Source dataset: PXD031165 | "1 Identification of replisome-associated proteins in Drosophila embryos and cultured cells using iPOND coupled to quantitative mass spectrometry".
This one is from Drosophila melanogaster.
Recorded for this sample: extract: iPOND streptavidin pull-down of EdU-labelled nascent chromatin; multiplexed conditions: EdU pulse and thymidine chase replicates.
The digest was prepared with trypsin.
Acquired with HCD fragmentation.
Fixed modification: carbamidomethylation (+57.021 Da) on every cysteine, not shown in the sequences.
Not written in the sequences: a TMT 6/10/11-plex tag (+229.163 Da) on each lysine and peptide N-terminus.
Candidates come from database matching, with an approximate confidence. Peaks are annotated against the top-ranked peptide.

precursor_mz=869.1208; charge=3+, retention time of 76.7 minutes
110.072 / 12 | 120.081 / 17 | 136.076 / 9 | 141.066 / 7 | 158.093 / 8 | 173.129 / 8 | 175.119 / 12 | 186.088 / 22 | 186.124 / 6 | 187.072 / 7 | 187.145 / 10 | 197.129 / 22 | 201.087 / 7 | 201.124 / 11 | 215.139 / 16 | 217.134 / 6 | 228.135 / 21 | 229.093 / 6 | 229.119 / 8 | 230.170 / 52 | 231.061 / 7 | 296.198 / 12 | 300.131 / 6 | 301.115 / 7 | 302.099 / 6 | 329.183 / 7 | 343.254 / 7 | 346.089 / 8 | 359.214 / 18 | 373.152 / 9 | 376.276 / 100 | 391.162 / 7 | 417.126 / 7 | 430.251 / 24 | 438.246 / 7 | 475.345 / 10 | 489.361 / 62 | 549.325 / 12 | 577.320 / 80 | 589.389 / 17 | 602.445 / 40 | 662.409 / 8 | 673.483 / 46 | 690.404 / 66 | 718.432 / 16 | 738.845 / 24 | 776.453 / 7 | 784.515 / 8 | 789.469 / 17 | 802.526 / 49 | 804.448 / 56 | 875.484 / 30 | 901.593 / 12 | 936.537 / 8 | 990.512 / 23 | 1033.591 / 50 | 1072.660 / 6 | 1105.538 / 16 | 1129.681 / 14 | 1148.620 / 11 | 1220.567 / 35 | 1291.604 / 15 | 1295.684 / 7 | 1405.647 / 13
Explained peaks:
120.081 → F immonium
158.093 → NA-CO internal
186.088 → NA internal
187.072 → AD internal
201.087 → EA internal
201.124 → VE-CO internal
228.135 → LN internal
229.093 → GGN internal
229.119 → VE internal
230.170 → whole tag
231.061 → DD internal
300.131 → NAGG internal
301.115 → NAD internal
302.099 → ADD internal
346.089 → DDD internal
359.214 → b1
376.276 → y1
417.126 → ADDD internal
430.251 → b2
489.361 → y2
549.325 → a3
577.320 → b3
602.445 → y3
662.409 → a4
673.483 → y4
690.404 → b4
776.453 → a5
784.515 → y5-H2O
802.526 → y5
804.448 → b5
875.484 → b6
901.593 → y6
990.512 → b7
1072.660 → y8
1105.538 → b8
1129.681 → y9
1220.567 → b9
1291.604 → b10
1405.647 → b11
Putative peptide: EAFLNADDDANAGGNVEALIK 99%
Monoisotopic mass: 2604.3437 Da | Error: -1.2 ppm | Bonds covered: 19 of 20 | Protein match: Spectrin alpha chain (alpha-Spec, P13395) | Organism: Drosophila melanogaster | Order not fixed by the main ion series: G14-N15